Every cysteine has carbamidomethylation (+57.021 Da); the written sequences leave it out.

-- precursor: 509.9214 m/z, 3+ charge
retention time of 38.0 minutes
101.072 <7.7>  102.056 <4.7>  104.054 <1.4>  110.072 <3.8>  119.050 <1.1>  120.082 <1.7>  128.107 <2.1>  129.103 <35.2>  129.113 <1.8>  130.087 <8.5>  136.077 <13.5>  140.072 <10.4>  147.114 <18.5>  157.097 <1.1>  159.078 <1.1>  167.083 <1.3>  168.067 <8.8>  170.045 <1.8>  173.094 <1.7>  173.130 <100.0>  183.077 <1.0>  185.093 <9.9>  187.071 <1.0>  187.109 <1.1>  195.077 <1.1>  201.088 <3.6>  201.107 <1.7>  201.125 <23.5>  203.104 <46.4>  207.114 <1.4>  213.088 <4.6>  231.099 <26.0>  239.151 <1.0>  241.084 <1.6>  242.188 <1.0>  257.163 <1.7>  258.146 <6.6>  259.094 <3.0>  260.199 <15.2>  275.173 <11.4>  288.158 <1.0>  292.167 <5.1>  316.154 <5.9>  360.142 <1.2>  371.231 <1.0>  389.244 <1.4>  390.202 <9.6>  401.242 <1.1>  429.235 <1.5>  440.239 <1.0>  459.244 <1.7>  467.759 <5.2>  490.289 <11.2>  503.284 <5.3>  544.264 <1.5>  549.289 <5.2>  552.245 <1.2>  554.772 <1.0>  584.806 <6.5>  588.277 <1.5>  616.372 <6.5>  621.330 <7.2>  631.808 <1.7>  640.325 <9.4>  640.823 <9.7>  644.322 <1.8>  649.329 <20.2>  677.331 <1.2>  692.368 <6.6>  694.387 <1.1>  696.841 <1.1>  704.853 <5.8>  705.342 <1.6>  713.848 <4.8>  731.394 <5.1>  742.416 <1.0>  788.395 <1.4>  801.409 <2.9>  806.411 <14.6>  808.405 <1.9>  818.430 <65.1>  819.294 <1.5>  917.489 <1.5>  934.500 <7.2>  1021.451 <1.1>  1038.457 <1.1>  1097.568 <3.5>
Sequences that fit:
1. TEEAYKNAMTELK | near certain
Precursor error: +9.0 ppm
Bond coverage: 12 of 12
Source protein: Ceramide transfer protein (CERT1, Q9Y5P4)
Protein positions: 287-299
Taxon: Homo sapiens
Order taken from the database: none
Fragment matches: 102.056 = Imm-E, 104.054 = Imm-M, 129.103 = y1-H2O, 130.087 = y1-NH3, 136.077 = Imm-Y, 147.114 = y1, 173.094 = EA-CO internal, 183.077 = EA-H2O internal, 201.088 = EA internal, 203.104 = a2, 213.088 = b2-H2O, 231.099 = b2, 241.084 = EE-H2O internal, 242.188 = y2-H2O, 259.094 = EE internal, 260.199 = y2, 292.167 = YK internal, 360.142 = b3, 371.231 = y3-H2O, 389.244 = y3, 459.244 = y8-NH3++, 467.759 = y8++, 490.289 = y4, 549.289 = y9++, 584.806 = y10++, 621.330 = y5, 640.325 = y11-H2O++, 640.823 = y11-NH3++, 649.329 = y11++, 692.368 = y6, 704.853 = y12-H2O++, 705.342 = y12-NH3++, 713.848 = y12++, 788.395 = y7-H2O, 806.411 = y7, 917.489 = y8-NH3, 934.500 = y8, 1038.457 = b9, 1097.568 = y9

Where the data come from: The sample under study is from Homo sapiens. Recorded for this sample: extract: whole proteome; method: triplex SILAC (light/medium/heavy), basic reversed-phase fractionation, Q Exactive; silac mix: light DMSO, medium lenalidomide 1 uM, heavy lenalidomide 10 uM; fraction: 16. Digestion: trypsin. Fragmentation | HCD.